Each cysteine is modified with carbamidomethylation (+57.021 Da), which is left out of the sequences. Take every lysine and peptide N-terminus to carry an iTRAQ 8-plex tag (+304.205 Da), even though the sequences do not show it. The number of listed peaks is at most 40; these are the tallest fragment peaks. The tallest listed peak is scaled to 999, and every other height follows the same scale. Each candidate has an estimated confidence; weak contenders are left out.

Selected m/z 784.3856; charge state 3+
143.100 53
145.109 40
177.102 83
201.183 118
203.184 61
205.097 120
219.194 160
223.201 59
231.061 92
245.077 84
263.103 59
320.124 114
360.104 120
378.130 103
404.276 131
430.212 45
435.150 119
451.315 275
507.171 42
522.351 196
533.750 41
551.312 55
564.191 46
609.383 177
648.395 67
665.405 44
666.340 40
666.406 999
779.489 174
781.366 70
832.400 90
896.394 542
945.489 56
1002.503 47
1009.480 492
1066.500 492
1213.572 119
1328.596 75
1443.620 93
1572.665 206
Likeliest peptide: VM[Oxidation]DDDIGFDDEIGSAK
Match probability: 0.99
Modifications: oxidation on M2; Formula: C86[13C]14H159N23[15N]2O37S; Calculated mass: 2350.1460 Da; Precursor error: -4.7 ppm; Explained intensity: 89%; Bond coverage: 15 of 15; Observed mass: 2350.135 Da; Order taken from the database: none
Fragment assignments: GF-CO internal (177.102) | GF internal (205.097) | DD internal (231.061) | DE internal (245.077) | FD internal (263.103) | GFD internal (320.124) | DDE internal (360.104) | FDD internal (378.130) | b1 (404.276) | GFDD internal (435.150) | y1 (451.315) | FDDE internal (507.171) | y2 (522.351) | b2 (551.312) | y3 (609.383) | y4-H2O (648.395) | b3 (666.340) | y4 (666.406) | y5 (779.489) | b4 (781.366) | b5-CH4SO (832.400) | b5 (896.394) | b6-CH4SO (945.489) | b7-CH4SO (1002.503) | b6 (1009.480) | b7 (1066.500) | b8 (1213.572) | b9 (1328.596) | b10 (1443.620) | b11 (1572.665)

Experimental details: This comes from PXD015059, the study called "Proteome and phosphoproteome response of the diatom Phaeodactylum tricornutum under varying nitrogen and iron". This sample is of Phaeodactylum tricornutum origin. Instrument | LTQ Orbitrap Velos.